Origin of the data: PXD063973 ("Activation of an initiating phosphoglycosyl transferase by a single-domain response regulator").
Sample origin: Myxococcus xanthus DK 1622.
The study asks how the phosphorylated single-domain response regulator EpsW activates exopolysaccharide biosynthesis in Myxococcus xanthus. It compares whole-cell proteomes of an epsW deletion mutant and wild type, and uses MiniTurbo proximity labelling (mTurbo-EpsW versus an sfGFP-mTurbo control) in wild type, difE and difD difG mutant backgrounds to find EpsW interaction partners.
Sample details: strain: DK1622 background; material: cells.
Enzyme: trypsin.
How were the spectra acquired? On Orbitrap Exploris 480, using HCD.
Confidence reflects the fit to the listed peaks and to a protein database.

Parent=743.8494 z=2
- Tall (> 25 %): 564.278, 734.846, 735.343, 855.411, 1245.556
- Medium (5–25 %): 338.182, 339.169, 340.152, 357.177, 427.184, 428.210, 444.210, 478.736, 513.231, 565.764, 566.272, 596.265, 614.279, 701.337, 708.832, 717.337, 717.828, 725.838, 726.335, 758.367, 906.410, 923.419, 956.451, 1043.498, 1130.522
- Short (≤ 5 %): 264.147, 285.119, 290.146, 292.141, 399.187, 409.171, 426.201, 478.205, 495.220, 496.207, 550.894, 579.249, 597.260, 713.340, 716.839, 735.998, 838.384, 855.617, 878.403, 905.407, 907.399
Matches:
1) QLDSSTPGHPEYR [99%]
Molecular formula: C63H95N19O23 | Cleavages seen: 9 of 12 | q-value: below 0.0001 | Source protein: Transketolase (tkt, Q1CVV7) | Protein positions: 108-120 | Measured neutral mass: 1485.684 Da | Order taken from the database: Q1-L2, P10-E11, Y12-R13
Ion assignments: PGH internal = 292.141; y_2 = 338.182; b_3-H2O = 339.169; b_3-NH3 = 340.152; b_3 = 357.177; b_4-H2O = 426.201; b_4-NH3 = 427.184; y_7^2 = 428.210; b_4 = 444.210; y_8^2 = 478.736; b_5-H2O = 513.231; y_4 = 564.278; y_10^2 = 565.764; b_6-H2O = 614.279; y_5 = 701.337; p-H2O^2 = 734.846; p-NH3^2 = 735.343; y_6 = 758.367; y_7-NH3 = 838.384; y_7 = 855.411; b_9-H2O = 905.407; b_9 = 923.419; y_8 = 956.451; y_9 = 1043.498; y_10 = 1130.522; y_11 = 1245.556